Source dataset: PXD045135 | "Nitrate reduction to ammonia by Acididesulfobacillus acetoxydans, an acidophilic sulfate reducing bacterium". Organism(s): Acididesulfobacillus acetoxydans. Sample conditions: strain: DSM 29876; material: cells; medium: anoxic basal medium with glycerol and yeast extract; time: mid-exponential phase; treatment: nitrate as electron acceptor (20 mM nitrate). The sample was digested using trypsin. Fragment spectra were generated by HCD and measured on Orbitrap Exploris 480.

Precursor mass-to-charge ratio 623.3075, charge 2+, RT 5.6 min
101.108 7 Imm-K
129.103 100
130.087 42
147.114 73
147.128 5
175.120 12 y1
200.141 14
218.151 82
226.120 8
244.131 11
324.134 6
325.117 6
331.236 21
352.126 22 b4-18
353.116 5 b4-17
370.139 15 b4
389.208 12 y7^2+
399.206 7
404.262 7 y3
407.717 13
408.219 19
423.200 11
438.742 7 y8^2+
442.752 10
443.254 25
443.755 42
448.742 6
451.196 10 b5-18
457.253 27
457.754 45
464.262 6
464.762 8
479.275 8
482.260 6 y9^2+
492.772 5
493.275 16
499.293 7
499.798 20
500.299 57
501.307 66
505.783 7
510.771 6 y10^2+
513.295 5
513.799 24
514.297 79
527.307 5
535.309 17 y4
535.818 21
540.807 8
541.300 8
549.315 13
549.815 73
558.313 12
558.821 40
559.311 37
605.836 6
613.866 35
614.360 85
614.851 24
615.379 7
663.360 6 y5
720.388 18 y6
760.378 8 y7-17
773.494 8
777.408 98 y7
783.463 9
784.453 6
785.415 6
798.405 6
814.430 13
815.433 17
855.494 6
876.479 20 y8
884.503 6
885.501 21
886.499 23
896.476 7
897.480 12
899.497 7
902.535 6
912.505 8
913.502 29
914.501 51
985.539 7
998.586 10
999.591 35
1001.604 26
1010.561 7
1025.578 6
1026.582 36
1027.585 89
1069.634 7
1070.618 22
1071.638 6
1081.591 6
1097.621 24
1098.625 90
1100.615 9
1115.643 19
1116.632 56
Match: [Glu->pyro-Glu]-ENGSVGGQMTKR (prob. 0.35) or none of these (prob. 0.65)